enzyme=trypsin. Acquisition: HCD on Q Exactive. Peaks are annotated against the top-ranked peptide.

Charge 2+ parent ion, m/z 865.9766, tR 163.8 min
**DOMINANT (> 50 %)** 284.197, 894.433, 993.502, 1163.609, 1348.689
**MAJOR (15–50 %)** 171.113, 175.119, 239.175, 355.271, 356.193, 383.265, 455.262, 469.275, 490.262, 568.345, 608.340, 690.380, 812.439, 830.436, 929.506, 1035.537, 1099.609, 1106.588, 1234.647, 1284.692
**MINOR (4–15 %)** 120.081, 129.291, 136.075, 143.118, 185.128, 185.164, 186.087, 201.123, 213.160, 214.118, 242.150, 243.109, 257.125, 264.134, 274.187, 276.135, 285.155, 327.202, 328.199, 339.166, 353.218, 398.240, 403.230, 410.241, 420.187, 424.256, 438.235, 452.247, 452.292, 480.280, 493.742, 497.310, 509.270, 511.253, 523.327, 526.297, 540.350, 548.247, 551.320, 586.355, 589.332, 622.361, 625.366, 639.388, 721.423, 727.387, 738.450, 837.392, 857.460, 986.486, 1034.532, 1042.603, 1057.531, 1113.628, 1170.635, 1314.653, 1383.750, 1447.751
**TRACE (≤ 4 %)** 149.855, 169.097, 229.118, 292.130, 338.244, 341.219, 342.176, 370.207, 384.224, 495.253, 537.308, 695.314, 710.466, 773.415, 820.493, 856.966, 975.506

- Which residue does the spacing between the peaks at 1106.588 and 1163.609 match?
  The gap equals 57.021 and corresponds to glycine (G), which has a residue mass of 57.021.

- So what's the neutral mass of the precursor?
  1729.939 Da = 2 × (m/z − 1.00728).

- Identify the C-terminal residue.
  That is arginine (R).

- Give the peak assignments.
  y1 +R at 175.12, y2 +V at 274.19, y3 +E at 403.23, y4 +S at 490.26, y5 +V at 589.33, y6 +T at 690.38, y8 +GM[+15.9949] at 894.43, y9 +V at 993.50, y10 +I at 1106.59, y11 +G at 1163.61, y12 +A at 1234.65, y13 +N at 1348.69, y14 +V at 1447.75, b2 +VA at 171.11, b3 +L at 284.20, b4 +V at 383.27, b5 +N at 497.31, b6 +A at 568.35, b7 +G at 625.37, b8 +I at 738.45, y7-CH4SO at 773.42, y8-CH4SO at 830.44, y9-CH4SO at 929.51, y11-CH4SO at 1099.61, y12-CH4SO at 1170.64, y13-CH4SO at 1284.69, y14-CH4SO at 1383.75, b5-NH3 at 480.28, b6-NH3 at 551.32, b7-NH3 at 608.34, b8-NH3 at 721.42, b9-NH3 at 820.49, a2 at 143.12, a4 at 355.27, a6 at 540.35, precursor-H2O(2+) at 856.97, precursor-NH3(2+) at 857.46, int. AL at 185.13, int. LV-CO at 185.16, int. NA at 186.09, int. TV at 201.12, int. LV at 213.16, int. VN at 214.12, int. EV at 229.12, int. AGI at 242.15, int. NAG at 243.11, int. VNA at 285.16, int. LVN at 327.20, int. AGIV at 341.22, int. VNAG at 342.18, int. NAGI at 356.19, int. ALVN at 398.24

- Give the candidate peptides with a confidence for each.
  VALVNAGIVGM[+15.9949]TVSEVR (99%)

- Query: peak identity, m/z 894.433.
  Peak at m/z 894.433, assigned y8: the last 8 residues (GMTVSEVR), charge 1+.

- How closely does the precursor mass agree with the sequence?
  The deviation from the calculated m/z of 865.9771 is -0.6 ppm.

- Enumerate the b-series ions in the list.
  b2, b3, b4, b5, b6, b7 and b8.

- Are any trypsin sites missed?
  No, none.